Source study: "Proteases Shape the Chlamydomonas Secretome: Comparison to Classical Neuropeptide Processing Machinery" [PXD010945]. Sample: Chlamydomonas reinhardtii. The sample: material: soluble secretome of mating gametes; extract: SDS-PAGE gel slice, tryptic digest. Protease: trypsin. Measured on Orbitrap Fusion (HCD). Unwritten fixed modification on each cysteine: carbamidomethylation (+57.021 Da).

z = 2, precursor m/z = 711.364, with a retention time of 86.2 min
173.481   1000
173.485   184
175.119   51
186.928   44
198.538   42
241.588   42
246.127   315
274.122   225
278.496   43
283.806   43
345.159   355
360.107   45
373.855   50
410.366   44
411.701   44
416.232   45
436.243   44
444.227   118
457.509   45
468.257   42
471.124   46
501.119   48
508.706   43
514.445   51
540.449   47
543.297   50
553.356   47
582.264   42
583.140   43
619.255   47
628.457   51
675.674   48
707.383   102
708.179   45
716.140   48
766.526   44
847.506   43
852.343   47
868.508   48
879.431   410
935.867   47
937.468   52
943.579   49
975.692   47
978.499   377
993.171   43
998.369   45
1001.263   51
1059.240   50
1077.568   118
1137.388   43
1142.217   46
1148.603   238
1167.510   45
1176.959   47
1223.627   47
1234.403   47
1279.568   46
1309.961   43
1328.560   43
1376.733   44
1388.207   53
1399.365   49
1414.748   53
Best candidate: CLAVVGDGFNTIR (firm)
Modifications: only the fixed ones; Elemental formula: C61H100N18O19S; Calculated mass: 1420.7133 Da; Share of listed intensity explained: 41%; Backbone bonds with an ion: 6 of 12; From protein: Ribosome-recycling factor, chloroplastic (CHLRE_03g156050v5, A0A2K3DW10); Organism: Chlamydomonas reinhardtii; Precursor neutral mass: 1420.713 Da; Order not shown by the fragments: C1-L2, G6-D7, G8-I12
Assignments:
879.43	y(8)
978.50	y(9)
345.16	b(3)
246.13	a(2)
1148.60	y(11)
274.12	b(2)
444.23	b(4)
1077.57	y(10)
707.38	y(6)
175.12	y(1)
543.30	b(5)
416.23	a(4)